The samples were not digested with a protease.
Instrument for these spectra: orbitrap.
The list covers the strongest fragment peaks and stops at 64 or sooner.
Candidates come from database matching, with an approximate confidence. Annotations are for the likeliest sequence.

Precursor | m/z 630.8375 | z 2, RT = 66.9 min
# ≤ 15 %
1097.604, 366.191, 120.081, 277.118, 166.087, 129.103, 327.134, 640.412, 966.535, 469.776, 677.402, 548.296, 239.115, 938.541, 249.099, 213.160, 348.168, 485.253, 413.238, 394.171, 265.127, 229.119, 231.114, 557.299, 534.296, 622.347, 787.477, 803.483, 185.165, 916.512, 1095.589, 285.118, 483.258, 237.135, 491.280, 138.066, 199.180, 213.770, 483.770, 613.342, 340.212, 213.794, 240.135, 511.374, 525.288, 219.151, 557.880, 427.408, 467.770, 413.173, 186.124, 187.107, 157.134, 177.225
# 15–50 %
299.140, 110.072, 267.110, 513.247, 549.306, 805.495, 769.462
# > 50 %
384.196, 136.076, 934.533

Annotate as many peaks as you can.
166.087: y1 +F
677.402: y5
805.495: y6 +K
934.533: y7 +E
467.770: y7^2+
1097.604: y8 +Y
549.306: y8^2+
327.134: b2 +YY
966.535: b7
483.770: b7^2+
1095.589: b8 +E
548.296: b8^2+
277.118: y2-H2O
787.477: y6-H2O
916.512: y7-H2O
299.140: a2
511.374: internal KRLL
120.081: Imm-F
136.076: Imm-Y

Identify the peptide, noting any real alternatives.
YYEKRLLEF (confident, 99%)

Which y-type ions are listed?
y1, y5, y6, y7 and y8.

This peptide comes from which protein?
Cyclin-H (CCNH, P51946), residues 59 to 67.

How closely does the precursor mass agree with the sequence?
Against the calculated m/z of 630.8348, the error is +4.3 ppm.